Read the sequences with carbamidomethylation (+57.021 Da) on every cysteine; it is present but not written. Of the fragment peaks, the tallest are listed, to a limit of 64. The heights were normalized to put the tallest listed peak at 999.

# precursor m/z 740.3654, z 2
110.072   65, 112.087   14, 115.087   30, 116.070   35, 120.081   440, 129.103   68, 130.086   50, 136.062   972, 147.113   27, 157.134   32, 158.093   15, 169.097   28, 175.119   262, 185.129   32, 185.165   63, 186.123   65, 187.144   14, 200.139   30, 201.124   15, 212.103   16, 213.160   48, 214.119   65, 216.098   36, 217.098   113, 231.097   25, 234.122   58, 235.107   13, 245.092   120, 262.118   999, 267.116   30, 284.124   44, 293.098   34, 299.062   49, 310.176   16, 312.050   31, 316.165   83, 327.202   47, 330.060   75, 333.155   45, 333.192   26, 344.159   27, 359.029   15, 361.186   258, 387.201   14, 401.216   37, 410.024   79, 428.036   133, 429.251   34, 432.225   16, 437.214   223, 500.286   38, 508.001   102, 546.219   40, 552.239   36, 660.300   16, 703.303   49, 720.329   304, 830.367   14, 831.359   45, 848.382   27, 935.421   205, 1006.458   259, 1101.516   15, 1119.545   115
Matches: {"FNVLASQPADFDR": "99%"}
Modified residues: none
Chemical formula: C66H98N18O21
Monoisotopic mass: 1478.7154 Da
Precursor mass error: +0.6 ppm
Explained intensity: 63%
Bonds covered: 9 of 12
Observed mass: 1478.716 Da
Order taken from the database: F1-N2, P8-A9, F11-D12
Assigned peaks: y1 (175.119); y3 (437.214); y4 (552.239); y6 (720.329); y7 (848.382); y8 (935.421); y9 (1006.458); y10 (1119.545); b2 (262.118); b3 (361.186); y1-17 (158.093); y6-17 (703.303); y7-17 (831.359); b2-17 (245.092); b3-17 (344.159); a2 (234.122); a3 (333.192); internal LA-28 (157.134); internal PA (169.097); internal LA (185.129); internal VL-28 (185.165); internal NV-28 (186.123); internal VL (213.160); internal NV (214.119); internal SQ (216.098); internal PAD (284.124); internal NVL (327.202); internal PADFD (546.219); Imm-R-17 (112.087); Imm-F (120.081)

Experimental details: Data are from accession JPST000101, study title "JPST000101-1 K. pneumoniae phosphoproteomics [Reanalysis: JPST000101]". The biological material was derived from Klebsiella pneumoniae. Sample details: extract: phosphopeptide enrichment. Protease used: trypsin. The instrument used was TripleTOF 5600.